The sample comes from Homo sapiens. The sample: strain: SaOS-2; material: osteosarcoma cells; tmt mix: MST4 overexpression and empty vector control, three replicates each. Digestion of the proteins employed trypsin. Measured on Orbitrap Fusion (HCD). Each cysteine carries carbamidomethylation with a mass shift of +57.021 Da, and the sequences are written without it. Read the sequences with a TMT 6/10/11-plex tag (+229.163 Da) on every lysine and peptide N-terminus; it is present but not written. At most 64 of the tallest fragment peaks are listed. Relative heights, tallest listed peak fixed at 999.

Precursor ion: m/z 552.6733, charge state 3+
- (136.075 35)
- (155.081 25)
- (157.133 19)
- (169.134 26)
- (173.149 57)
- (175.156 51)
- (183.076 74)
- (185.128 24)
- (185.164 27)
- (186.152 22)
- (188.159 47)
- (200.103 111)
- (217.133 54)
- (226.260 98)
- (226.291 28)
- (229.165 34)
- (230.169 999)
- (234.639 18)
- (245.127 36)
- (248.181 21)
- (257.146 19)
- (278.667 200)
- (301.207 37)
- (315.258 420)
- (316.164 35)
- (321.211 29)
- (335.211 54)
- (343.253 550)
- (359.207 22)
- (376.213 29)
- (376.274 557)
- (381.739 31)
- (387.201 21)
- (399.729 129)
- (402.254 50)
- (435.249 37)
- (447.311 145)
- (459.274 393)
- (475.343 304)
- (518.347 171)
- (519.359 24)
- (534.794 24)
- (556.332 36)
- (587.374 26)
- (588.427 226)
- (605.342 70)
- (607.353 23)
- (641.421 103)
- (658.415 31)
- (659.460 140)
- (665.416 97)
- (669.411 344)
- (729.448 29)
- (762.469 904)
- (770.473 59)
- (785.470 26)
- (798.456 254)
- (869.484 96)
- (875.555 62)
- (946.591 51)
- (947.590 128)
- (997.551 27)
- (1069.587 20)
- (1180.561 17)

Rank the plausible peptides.
ATGPLEAQALVK
Posterior probability: 0.99

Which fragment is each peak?
230.169  tag ion
301.207  b1
376.274  y1
402.254  b2
459.274  b3
475.343  y2
556.332  b4
588.427  y3
641.421  a5
659.460  y4
669.411  b5
798.456  b6
869.484  b7
997.551  b8

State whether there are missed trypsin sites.
There are none.

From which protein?
Protein TMED8 (TMED8, Q6PL24), residues 84 to 95.

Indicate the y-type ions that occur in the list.
y1, y2, y3 and y4.